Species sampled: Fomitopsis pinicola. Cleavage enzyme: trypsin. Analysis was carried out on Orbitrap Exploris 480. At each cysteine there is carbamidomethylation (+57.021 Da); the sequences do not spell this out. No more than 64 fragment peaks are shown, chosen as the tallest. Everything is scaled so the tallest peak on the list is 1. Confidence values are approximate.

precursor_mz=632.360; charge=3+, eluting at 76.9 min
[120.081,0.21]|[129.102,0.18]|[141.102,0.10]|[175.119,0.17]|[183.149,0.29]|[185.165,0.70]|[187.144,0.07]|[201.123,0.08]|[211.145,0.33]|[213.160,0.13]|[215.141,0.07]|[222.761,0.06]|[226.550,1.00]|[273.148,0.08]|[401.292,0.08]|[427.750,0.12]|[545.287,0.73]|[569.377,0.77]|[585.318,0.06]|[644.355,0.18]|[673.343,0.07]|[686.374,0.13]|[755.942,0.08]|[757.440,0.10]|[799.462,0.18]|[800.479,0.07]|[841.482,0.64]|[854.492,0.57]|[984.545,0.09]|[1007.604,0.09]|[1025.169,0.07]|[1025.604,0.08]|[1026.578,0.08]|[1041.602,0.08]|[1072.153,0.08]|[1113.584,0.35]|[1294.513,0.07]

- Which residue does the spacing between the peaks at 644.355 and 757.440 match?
  They sit 113.085 apart, and that matches leucine or isoleucine (L/I) (residue mass 113.084).

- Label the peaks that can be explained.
  y1 +R at 175.119, y4 +PLC at 545.287, y4²⁺ at 273.148, y5 +V at 644.355, y6 +L at 757.440, y7 +P at 854.492, y7²⁺ at 427.750, b2 +IT at 215.141, b6 at 686.374, b7 +L at 799.462, a2 at 187.144

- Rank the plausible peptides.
  ITKDVELLEPLVPLCR
Confidence: 99%
Alternatives: none

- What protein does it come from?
  Coatomer subunit beta (FOMPIDRAFT_1159068, S8FZ77, Fomitopsis schrenkii), residues 126 to 141.

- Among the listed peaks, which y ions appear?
  y1, y4, y5, y6 and y7.

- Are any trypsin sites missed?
  1: after K3.

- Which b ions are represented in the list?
  b2, b6 and b7.